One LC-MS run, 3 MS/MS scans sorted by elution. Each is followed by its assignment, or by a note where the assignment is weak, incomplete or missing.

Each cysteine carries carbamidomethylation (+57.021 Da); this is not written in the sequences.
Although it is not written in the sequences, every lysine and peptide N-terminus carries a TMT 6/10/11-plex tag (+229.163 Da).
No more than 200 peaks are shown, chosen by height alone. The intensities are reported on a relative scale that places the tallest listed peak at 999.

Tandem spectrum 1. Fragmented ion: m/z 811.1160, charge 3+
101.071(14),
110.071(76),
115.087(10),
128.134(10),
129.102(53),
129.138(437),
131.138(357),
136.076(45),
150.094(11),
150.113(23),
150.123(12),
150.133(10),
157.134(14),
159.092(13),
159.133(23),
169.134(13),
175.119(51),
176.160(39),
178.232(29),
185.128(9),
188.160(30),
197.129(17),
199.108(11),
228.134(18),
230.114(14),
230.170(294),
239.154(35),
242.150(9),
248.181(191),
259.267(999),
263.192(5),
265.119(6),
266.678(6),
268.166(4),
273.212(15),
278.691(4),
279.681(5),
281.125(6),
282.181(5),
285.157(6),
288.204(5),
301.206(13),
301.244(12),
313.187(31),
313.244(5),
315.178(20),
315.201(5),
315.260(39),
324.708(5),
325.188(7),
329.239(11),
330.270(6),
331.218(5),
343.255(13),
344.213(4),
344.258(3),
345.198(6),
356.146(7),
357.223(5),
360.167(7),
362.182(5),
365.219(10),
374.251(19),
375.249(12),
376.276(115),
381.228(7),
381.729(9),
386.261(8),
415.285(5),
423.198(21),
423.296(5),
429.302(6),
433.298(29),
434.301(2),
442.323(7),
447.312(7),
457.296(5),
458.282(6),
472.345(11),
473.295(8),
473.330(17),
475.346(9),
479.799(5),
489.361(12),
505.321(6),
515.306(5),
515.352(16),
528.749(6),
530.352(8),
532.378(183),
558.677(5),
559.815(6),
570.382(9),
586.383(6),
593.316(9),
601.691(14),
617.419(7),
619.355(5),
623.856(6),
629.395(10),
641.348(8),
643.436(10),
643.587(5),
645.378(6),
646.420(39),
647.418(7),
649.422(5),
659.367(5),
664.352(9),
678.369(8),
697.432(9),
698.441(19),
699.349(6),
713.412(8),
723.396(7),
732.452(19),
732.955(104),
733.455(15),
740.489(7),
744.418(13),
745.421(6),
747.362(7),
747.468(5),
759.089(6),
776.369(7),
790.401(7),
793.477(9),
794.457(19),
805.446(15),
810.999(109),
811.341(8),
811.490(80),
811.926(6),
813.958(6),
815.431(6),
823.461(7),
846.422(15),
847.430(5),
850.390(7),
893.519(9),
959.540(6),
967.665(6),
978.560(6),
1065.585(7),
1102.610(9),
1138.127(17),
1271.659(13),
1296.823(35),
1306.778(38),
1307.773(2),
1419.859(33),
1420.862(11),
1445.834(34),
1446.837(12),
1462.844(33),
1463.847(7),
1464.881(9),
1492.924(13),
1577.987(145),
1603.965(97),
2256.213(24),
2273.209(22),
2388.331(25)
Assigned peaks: no assignments
Likeliest peptide: unassigned

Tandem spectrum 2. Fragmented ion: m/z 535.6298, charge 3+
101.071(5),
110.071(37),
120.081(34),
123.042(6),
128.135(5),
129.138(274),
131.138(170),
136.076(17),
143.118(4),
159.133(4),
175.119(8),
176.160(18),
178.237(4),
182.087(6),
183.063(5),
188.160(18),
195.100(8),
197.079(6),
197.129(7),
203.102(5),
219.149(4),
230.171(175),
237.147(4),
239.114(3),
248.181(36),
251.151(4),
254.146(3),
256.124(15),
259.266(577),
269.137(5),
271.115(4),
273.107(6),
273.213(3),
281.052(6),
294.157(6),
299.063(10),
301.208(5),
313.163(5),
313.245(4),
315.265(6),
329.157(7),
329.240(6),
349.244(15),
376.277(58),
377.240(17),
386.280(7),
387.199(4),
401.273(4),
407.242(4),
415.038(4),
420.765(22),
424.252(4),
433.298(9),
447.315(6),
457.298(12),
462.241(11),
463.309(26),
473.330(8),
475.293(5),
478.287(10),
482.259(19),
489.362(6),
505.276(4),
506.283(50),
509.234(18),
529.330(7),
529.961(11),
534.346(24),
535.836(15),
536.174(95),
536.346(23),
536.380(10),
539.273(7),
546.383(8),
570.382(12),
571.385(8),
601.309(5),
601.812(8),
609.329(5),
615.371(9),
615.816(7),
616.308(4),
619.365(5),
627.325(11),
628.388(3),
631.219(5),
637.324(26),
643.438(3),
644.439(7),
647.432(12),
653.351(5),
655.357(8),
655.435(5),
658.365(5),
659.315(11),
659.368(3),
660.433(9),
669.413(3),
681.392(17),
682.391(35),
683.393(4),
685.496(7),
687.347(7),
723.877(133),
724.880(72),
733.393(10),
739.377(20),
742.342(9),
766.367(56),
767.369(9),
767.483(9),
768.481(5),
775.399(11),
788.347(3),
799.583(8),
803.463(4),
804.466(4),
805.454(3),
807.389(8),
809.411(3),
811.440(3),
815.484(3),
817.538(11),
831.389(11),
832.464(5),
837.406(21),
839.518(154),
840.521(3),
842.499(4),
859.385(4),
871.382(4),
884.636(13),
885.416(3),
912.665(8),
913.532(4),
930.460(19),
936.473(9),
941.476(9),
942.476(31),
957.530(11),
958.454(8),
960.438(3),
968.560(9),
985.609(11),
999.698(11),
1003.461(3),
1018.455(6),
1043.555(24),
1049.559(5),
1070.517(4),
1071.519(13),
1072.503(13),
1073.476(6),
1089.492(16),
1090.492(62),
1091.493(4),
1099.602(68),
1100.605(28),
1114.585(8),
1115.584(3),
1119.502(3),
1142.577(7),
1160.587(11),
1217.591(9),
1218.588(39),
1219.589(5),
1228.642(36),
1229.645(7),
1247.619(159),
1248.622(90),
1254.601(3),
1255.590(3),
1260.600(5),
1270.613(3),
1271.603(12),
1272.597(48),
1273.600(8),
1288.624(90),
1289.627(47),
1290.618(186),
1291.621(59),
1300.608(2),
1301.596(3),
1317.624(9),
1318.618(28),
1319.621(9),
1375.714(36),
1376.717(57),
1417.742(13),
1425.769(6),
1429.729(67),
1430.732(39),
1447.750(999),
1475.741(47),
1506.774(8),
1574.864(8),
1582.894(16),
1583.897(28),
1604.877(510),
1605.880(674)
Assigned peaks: no assignments
Likeliest peptide: unknown

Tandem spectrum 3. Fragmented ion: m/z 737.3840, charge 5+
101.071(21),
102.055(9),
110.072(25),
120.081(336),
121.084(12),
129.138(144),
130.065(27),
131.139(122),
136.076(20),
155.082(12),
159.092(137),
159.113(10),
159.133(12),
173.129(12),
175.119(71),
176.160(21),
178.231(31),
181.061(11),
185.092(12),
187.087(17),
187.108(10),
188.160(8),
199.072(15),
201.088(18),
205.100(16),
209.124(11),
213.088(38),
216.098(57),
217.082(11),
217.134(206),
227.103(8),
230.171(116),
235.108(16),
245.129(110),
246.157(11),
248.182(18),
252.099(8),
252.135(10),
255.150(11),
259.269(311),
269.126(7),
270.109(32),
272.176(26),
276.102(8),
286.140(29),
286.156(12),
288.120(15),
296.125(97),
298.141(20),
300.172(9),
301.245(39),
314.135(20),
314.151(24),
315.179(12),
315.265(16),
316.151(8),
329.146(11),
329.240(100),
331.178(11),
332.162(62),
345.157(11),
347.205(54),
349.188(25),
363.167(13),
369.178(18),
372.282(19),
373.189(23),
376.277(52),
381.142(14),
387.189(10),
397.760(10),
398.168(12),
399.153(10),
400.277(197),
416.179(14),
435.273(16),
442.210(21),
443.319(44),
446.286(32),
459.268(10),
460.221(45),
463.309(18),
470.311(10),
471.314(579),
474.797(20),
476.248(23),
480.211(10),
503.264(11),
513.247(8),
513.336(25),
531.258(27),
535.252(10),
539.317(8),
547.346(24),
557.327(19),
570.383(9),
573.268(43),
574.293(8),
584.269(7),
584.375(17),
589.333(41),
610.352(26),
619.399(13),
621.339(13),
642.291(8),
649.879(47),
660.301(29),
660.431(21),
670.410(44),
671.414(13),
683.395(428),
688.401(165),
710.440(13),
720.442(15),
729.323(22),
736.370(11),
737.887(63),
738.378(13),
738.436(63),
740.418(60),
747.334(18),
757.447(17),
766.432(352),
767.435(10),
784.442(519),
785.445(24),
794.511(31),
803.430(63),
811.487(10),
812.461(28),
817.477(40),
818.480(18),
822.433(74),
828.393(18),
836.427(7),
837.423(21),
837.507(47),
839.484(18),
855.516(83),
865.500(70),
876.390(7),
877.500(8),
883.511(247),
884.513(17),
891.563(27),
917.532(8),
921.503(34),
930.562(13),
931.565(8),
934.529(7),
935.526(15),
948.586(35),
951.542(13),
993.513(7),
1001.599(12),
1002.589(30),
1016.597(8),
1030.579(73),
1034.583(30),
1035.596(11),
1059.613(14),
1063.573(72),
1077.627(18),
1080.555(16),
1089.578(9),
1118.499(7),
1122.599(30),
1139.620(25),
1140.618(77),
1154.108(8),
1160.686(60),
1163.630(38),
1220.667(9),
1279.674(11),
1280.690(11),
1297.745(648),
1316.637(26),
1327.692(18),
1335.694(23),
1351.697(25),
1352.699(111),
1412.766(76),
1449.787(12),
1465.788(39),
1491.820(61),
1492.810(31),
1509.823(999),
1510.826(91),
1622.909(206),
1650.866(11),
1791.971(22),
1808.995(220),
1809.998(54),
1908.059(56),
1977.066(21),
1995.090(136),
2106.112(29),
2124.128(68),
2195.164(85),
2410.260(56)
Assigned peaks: no assignments
Likeliest peptide: unidentified
Part of the spectrum fits: AQAGLFLAM[Oxidation]QYPSEISGVTNADFLR/4 at m/z 736.88, with 175.119 = y1; 435.273 = y3; 557.327 = b4; 621.339 = y5; 670.410 = b5; 817.477 = b6; 836.427 = y7; 930.562 = b7; 1001.599 = b8

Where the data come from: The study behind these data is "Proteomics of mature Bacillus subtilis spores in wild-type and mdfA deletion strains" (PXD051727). The material is from Bacillus subtilis PY79. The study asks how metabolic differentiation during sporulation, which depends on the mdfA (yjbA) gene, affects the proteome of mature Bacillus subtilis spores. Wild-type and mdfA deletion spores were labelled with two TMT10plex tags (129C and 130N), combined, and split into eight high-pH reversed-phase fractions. Digestion was done with trypsin. Data acquired on Orbitrap Fusion.